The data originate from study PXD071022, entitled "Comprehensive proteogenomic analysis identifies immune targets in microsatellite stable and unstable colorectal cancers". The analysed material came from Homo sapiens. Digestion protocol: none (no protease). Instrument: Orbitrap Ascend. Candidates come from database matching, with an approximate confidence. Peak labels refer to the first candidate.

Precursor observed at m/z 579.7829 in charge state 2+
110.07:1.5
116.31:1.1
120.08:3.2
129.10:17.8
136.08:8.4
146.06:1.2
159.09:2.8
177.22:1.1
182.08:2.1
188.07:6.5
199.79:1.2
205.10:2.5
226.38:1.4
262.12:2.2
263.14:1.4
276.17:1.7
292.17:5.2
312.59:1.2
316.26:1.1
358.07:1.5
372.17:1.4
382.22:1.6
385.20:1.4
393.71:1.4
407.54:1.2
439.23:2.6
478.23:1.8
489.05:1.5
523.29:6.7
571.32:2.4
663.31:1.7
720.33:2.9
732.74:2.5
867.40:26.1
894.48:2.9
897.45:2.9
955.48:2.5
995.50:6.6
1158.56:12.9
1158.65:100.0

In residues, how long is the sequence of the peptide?
9 amino acid residues.

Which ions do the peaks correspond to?
120.08 is imm F | 136.08 is imm Y | 159.09 is imm W | 205.10 is y1 | 262.12 is y2 | 292.17 is b2 | 372.17 is y3-H2O | 385.20 is b6++ | 439.23 is b3 | 478.23 is internal-FKSD | 720.33 is y6 | 867.40 is y7 | 897.45 is b7 | 995.50 is y8 | 1158.56 is prec

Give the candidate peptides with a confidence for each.
YKFKSDQGW (prob. 0.99)

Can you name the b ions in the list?
b2, b3, b6 and b7.

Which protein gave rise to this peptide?
SWI/SNF complex subunit SMARCC2 (SMARCC2, Q8TAQ2), residues 98 to 106.

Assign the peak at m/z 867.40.
The peak at m/z 867.40 belongs to y7, i.e. the last 7 residues (FKSDQGW), charge 1+.

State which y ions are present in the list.
y1, y2, y6, y7 and y8.